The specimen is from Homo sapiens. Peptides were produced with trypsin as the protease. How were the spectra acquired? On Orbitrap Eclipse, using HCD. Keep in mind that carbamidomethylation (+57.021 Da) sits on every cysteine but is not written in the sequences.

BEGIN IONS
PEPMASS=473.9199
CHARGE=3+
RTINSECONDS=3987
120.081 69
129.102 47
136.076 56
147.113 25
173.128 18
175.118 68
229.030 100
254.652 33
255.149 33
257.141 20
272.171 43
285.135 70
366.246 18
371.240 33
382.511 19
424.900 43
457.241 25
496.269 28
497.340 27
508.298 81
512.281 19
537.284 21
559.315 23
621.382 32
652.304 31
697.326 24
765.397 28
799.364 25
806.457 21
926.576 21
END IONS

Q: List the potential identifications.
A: FHIDTNALHVPR
Assignment confidence: very high

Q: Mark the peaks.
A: 120.081 -> F immonium, 175.118 -> y1, 254.652 -> y4²⁺, 257.141 -> a2, 272.171 -> y2, 285.135 -> b2, 371.240 -> y3, 424.900 -> y11³⁺, 508.298 -> y4, 621.382 -> y5, 799.364 -> b7, 806.457 -> y7